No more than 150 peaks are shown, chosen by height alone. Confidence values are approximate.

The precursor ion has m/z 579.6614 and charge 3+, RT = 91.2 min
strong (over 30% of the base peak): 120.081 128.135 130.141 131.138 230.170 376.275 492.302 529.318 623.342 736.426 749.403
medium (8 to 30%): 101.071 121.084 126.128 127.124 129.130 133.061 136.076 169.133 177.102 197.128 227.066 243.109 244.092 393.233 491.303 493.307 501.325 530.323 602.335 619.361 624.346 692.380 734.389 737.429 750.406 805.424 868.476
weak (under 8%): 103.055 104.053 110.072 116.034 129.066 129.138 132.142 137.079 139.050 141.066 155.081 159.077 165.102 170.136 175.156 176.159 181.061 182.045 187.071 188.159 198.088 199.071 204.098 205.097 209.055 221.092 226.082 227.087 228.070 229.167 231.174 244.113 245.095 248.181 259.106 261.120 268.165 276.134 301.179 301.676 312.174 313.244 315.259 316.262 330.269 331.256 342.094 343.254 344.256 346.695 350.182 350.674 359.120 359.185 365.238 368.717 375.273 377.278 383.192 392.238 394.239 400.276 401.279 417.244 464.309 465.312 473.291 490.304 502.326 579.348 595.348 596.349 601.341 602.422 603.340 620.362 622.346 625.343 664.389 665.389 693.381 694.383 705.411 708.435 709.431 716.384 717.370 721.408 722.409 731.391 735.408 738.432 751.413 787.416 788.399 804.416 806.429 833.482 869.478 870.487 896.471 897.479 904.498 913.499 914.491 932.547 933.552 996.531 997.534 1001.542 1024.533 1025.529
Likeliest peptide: [TMT6plex]-YVMLPVADQDK[TMT6plex]
Certainty: 99%
PTMs: a TMT 6/10/11-plex tag on the N-terminus and a TMT 6/10/11-plex tag on K11 | Chemical formula: C73[13C]8H131N15[15N]2O22S | Theoretical neutral mass: 1735.9584 Da | Explained intensity: 60% | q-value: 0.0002 | Precursor neutral mass: 1735.962 Da | Order not fixed by the main ion series: none
Assignments: 376.275 -> y1 | 491.303 -> y2 | 619.361 -> y3 | 734.389 -> y4 | 805.424 -> y5 | 904.498 -> y6 | 1001.542 -> y7 | 393.233 -> b1 | 492.302 -> b2 | 623.342 -> b3 | 736.426 -> b4 | 833.482 -> b5 | 932.547 -> b6 | 473.291 -> y2-H2O | 602.335 -> y3-NH3 | 301.179 -> y3-H2O^2+ | 716.384 -> y4-H2O | 359.185 -> y4-NH3^2+ | 787.416 -> y5-H2O | 788.399 -> y5-NH3 | 365.238 -> a1 | 464.309 -> a2 | 595.348 -> a3 | 708.435 -> a4 | 159.077 -> internal AD-CO | 169.133 -> internal PV-CO | 187.071 -> internal AD | 197.128 -> internal PV | 244.092 -> internal DQ | 268.165 -> internal PVA | 359.120 -> internal DQD | 383.192 -> internal PVAD | 101.071 -> immonium Q | 104.053 -> immonium M | 136.076 -> immonium Y | 230.170 -> whole tag | 126.128 -> tag reporter | 127.124 -> tag reporter | 128.135 -> tag reporter | 129.130 -> tag reporter | 129.138 -> tag reporter | 130.141 -> tag reporter | 131.138 -> tag reporter | 132.142 -> tag reporter 13C | 137.079 -> immonium Y 13C | 170.136 -> internal PV-CO 13C | 231.174 -> whole tag 13C | 245.095 -> internal DQ 13C | 377.278 -> y1 13C | 394.239 -> b1 13C | 465.312 -> a2 13C | 493.307 -> b2 13C | 596.349 -> a3 13C | 603.340 -> y3-NH3 13C | 620.362 -> y3 13C | 624.346 -> b3 13C | 737.429 -> b4 13C | 738.432 -> b4 13C2 | 806.429 -> y5 13C | 933.552 -> b6 13C

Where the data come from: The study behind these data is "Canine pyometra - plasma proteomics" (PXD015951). Source organism: Canis lupus familiaris. Experimental condition: material: blood plasma. The enzyme used for digestion was trypsin. The mass spectrometer used for acquisition was Q Exactive Plus.